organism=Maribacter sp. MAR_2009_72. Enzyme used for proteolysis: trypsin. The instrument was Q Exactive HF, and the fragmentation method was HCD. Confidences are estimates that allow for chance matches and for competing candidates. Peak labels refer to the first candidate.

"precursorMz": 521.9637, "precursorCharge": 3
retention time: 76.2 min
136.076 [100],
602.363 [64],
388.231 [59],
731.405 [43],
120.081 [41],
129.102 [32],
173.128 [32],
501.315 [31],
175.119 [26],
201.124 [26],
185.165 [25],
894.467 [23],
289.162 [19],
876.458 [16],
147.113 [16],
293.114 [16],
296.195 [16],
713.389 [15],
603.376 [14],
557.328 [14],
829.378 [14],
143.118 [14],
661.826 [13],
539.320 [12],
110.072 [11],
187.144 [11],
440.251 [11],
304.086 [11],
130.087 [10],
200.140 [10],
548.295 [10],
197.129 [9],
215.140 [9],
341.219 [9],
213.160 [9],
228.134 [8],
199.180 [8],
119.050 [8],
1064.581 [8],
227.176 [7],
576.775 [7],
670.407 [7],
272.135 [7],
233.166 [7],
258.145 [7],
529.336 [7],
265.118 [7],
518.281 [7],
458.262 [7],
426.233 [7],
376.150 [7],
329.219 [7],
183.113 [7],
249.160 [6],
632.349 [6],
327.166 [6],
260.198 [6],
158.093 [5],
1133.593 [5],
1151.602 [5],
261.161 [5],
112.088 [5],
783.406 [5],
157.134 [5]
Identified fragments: y1 175.119, y2 289.162, y3 388.231, y4 501.315, y5 602.363, y6 731.405, y7 894.467, y9 1064.581, y10 1151.602, b2 201.124, b6 557.328, y1-NH3 158.093, y2-NH3 272.135, y6-H2O 713.389, y7-H2O 876.458, y10-H2O 1133.593, b2-H2O 183.113, b3-H2O 296.195, b6-H2O 539.320, a2 173.128, a6 529.336, int LV-CO 185.165, int TL-CO 187.144, int TL-H2O 197.129, int LV 213.160, int TL 215.140, int SGI 258.145, int YE-CO 265.118, int YE 293.114, imm. R-NH3 112.088, imm. Y 136.076
Sequences that fit:
#1 ISLVSGIYETLVNR (99%)
Precursor mass error: +1.6 ppm
Backbone bonds with an ion: 11 of 13
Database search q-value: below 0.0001
Measured neutral mass: 1562.869 Da
Stretches of unproven order: I1-S2, L3-V4